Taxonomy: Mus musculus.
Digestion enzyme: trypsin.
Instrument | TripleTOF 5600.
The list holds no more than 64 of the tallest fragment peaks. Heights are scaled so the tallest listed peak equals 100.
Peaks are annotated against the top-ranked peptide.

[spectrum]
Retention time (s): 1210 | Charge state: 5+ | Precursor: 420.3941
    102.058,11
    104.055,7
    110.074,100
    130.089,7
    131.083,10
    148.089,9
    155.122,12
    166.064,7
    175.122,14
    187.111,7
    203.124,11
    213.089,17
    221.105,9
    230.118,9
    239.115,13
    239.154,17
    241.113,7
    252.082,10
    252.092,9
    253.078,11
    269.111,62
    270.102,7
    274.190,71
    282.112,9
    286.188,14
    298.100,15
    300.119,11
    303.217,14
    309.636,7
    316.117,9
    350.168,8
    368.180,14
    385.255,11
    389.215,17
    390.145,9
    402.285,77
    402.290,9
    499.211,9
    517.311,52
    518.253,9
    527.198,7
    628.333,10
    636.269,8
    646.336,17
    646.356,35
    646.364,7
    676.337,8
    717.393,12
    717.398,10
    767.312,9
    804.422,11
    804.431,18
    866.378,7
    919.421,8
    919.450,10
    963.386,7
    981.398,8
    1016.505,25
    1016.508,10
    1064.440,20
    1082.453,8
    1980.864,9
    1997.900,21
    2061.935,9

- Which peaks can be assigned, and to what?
  y2 +RK = 303.217, y3 +V = 402.285, y4 +D = 517.311, y5 +E = 646.356, y6 +A = 717.393, y7 +S = 804.422, y8 +D = 919.450, y9 +P = 1016.505, b3 +VMH = 368.180, b8 = 981.398, b9 +T = 1082.453, y2-17 = 286.188, y3-17 = 385.255, y5-18 = 628.333, y17-18 = 1980.864, b3-18 = 350.168, b8-18 = 963.386, b9-18 = 1064.440, a2 = 203.124, int(PDS) = 300.119, int(AED) = 316.117, int(TQC[+57.0215]) = 390.145, Imm-M = 104.055

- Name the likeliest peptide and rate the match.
  - VMHTQC[+57.0215]HSTPDSAEDVRK (confidence 99%)

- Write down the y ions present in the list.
  y2, y3, y4, y5, y6, y7, y8 and y9.

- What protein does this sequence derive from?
  Alpha-2-HS-glycoprotein (Ahsg, P29699), residues 127 to 144.

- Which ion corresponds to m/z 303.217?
  Identity of m/z 303.217: y2 - the last 2 residues (RK), charge 1+.

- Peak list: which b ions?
  b3, b8 and b9.